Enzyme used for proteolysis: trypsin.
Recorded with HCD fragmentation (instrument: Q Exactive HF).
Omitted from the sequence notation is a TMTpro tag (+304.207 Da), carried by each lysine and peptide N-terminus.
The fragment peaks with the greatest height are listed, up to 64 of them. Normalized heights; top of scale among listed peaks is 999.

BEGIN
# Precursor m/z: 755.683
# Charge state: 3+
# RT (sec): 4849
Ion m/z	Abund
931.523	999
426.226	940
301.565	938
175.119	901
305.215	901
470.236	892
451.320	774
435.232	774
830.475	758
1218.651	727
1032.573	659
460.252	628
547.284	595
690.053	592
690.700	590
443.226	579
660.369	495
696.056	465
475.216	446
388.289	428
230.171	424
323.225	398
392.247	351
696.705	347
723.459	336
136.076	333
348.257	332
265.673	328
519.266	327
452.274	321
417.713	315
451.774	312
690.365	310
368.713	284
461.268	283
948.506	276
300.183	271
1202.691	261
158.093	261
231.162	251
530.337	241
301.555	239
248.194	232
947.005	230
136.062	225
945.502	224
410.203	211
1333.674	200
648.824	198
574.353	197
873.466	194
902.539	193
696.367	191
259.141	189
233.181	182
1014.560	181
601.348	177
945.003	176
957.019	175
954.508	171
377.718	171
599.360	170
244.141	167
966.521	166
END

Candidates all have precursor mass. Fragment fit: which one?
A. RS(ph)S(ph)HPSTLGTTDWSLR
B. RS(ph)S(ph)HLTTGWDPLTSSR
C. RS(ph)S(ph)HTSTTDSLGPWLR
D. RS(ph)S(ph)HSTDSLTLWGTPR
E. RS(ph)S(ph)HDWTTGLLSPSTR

E - RS(ph)S(ph)HDWTTGLLSPSTR. Ion types: b and y; matched: 3 for A, 4 for B, 3 for C, 3 for D and 10 for E.

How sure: confident, 99%
Labelled peaks: 158.093 -> y1-NH3, 175.119 -> y1, 231.162 -> b1++, 259.141 -> y2-NH3, 265.673 -> b2-H3PO4++, 305.215 -> tag ion, 443.226 -> y4-NH3, 460.252 -> y4, 475.216 -> b5-H3PO4++, 530.337 -> b2-H3PO4, 547.284 -> y5, 660.369 -> y6, 830.475 -> y8, 931.523 -> y9, 1014.560 -> y10-H2O, 1032.573 -> y10, 1218.651 -> y11, 1333.674 -> y12